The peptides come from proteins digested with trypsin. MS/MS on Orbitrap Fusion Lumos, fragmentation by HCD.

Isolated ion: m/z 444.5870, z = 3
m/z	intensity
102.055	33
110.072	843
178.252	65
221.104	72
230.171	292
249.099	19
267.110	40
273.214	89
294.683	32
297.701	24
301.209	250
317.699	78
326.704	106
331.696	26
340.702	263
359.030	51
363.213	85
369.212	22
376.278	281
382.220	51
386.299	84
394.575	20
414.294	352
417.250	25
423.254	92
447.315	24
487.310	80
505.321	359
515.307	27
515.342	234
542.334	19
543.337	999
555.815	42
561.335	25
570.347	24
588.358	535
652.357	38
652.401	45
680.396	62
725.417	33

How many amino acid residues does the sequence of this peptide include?
Residue count: 7.

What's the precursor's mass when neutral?
1330.739 Da, from (m/z − 1.00728) × 3.

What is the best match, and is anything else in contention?
(+229.16)-ALEHM(+15.99)EK(+229.16), probability 99%

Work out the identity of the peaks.
376.278 is y1, 505.321 is y2, 652.357 is y3, 301.209 is b1, 414.294 is b2, 543.337 is b3, 680.396 is b4, 340.702 is b4++, 487.310 is y2-H2O, 588.358 is y3-CH4SO, 725.417 is y4-CH4SO, 331.696 is b4-H2O++, 273.214 is a1, 386.299 is a2, 515.342 is a3, 652.401 is a4, 423.254 is precursor-CH4SO+++, 249.099 is internal EH-H2O, 267.110 is internal EH, 102.055 is imm. E, 110.072 is imm. H, 230.171 is cleaved tag

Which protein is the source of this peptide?
ABC transporter related (Dhaf_3313, B8G2I1), residues 303 to 309.

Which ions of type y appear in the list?
y1, y2 and y3.

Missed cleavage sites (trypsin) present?
Count: 0.